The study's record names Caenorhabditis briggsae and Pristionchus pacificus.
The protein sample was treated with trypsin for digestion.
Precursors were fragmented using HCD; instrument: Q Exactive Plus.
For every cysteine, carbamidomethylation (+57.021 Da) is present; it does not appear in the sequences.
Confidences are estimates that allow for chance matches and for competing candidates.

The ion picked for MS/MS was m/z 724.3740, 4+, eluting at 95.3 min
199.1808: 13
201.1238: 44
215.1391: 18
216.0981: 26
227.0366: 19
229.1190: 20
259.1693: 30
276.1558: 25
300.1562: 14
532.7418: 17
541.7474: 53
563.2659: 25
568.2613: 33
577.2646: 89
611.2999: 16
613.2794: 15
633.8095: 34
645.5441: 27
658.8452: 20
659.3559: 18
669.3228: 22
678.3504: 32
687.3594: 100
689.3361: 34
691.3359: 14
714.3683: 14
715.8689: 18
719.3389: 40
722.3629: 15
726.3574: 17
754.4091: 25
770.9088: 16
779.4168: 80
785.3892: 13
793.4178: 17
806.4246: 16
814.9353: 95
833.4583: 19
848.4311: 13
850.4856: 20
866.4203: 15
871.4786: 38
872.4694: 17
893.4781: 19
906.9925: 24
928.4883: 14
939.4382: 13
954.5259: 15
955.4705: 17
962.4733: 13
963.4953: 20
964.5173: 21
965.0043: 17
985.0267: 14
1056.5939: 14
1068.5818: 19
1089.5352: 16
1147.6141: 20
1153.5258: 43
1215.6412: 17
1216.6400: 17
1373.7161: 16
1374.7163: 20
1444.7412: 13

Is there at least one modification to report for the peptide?
Yes. Mods: oxidation on M3.

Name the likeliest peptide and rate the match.
SQM[+15.9949]KDIFTDALALAGTFNTVEHLVEK (almost certain)

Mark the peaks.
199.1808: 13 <?>
201.1238: 44 <int(TV)>
215.1391: 18 <?>
216.0981: 26 <b2>
227.0366: 19 <?>
229.1190: 20 <int(DI)>
259.1693: 30 <?>
276.1558: 25 <y2>
300.1562: 14 <int(DAL)>
532.7418: 17 <b9-H2O^2+>
541.7474: 53 <b9^2+>
563.2659: 25 <?>
568.2613: 33 <b10-H2O^2+>
577.2646: 89 <b10^2+>
611.2999: 16 <?>
613.2794: 15 <?>
633.8095: 34 <b11^2+>
645.5441: 27 <?>
658.8452: 20 <y11^2+>
659.3559: 18 <?>
669.3228: 22 <b12^2+>
678.3504: 32 <y12-H2O^2+>
687.3594: 100 <y12^2+>
689.3361: 34 <?>
691.3359: 14 <?>
714.3683: 14 <y13-NH3^2+>
715.8689: 18 <?>
719.3389: 40 <b6>
722.3629: 15 <?>
726.3574: 17 <?>
754.4091: 25 <y6>
770.9088: 16 <y14-NH3^2+>
779.4168: 80 <y14^2+>
785.3892: 13 <?>
793.4178: 17 <?>
806.4246: 16 <y15-NH3^2+>
814.9353: 95 <y15^2+>
833.4583: 19 <?>
848.4311: 13 <?>
850.4856: 20 <?>
866.4203: 15 <b7>
871.4786: 38 <y16^2+>
872.4694: 17 <?>
893.4781: 19 <?>
906.9925: 24 <y17^2+>
928.4883: 14 <?>
939.4382: 13 <?>
954.5259: 15 <y8>
955.4705: 17 <?>
962.4733: 13 <b18-NH3^2+>
963.4953: 20 <?>
964.5173: 21 <y18^2+>
965.0043: 17 <?>
985.0267: 14 <?>
1056.5939: 14 <?>
1068.5818: 19 <y9>
1089.5352: 16 <?>
1147.6141: 20 <?>
1153.5258: 43 <b10>
1215.6412: 17 <y10>
1216.6400: 17 <y10 M+1>
1373.7161: 16 <y12>
1374.7163: 20 <y12 M+1>
1444.7412: 13 <y13>